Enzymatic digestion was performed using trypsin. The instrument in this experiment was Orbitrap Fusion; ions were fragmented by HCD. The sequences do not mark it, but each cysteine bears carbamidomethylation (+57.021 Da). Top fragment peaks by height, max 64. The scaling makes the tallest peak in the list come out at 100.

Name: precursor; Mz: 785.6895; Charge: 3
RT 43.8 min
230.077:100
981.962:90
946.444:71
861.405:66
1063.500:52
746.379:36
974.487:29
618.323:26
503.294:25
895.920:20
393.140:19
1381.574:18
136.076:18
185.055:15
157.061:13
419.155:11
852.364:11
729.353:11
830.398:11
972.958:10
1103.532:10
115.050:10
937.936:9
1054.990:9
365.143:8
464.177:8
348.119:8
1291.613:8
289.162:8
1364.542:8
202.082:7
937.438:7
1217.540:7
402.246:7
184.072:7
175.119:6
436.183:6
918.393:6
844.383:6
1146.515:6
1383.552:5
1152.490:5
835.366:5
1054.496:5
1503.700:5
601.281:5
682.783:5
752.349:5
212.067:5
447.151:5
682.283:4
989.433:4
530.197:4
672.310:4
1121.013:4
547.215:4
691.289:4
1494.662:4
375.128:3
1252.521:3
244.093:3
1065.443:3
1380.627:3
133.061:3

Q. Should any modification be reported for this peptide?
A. Yes, it has deamidation on N2.

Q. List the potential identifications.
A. NN(deam)YATMRPDSTEIDQDTINR - high / N(deam)NYATMRPDSTEIDQDTINR - very low
Too few site-determining ions to place the modification firmly.

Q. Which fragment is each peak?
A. b2 (230.077); y17 2+ (981.962); y16 2+ (946.444); y7 (861.405); y18 2+ (1063.500); y6 (746.379); y8 (974.487); y5 (618.323); y4 (503.294); y15 2+ (895.920); b3 (393.140); b12 (1381.574); imm Y (136.076); b7 (852.364); y6-NH3 (729.353); y14 2+ (830.398); y17-H2O 2+ (972.958); y9 (1103.532); y16-NH3 2+ (937.936); y18-NH3 2+ (1054.990); a3 (365.143); b4 (464.177); y11 (1291.613); y2 (289.162); b12-NH3 (1364.542); a2 (202.082); y16-H2O 2+ (937.438); y3 (402.246); y1 (175.119); a4 (436.183); y7-NH3 (844.383); y18-H2O 2+ (1054.496); y13 (1503.700); b12-H2O 2+ isotope (682.783); y13 2+ (752.349); b2-H2O (212.067); b4-NH3 (447.151); b12-H2O 2+ (682.283); y19 2+ (1121.013); b5-H2O (547.215); b12 2+ (691.289); b13 (1494.662); b3-H2O (375.128); b11 (1252.521); int. DQ (244.093)

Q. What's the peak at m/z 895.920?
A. The peak at m/z 895.920 is the ion y15 2+, which here means the last 15 residues (MRPDSTEIDQDTINR), charge 2+.

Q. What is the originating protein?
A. Collagen alpha-2(VI) chain (Col6a2, A6JKC0), residues 222 to 241.